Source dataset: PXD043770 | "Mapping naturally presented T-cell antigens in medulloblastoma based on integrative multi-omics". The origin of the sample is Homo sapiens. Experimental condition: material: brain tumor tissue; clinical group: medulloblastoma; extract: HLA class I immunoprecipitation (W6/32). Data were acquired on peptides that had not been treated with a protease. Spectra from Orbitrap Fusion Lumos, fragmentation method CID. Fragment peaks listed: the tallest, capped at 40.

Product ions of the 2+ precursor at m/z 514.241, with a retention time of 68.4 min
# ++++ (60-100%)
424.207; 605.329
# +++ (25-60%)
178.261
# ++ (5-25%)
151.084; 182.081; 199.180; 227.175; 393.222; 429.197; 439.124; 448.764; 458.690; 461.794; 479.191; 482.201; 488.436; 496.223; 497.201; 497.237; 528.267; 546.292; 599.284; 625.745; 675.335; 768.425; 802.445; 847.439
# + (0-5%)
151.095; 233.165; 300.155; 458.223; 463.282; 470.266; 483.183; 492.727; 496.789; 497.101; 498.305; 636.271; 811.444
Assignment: GELEVFNGY
How sure: confident, 99%
Other possibilities: none
Chemical formula: C47H66N10O16; Calculated monoisotopic mass: 1026.4658 Da; Intensity explained: 19%; Source protein: Inter-alpha-trypsin inhibitor heavy chain H2 (ITIH2, P19823); Species: Homo sapiens; Residues the ladder does not order: G1-L3, N7-G8
Marked peaks:
  182.081 y1
  300.155 b3
  429.197 b4
  482.201 y4-H2O
  483.183 y4-NH3
  528.267 b5
  599.284 y5
  675.335 b6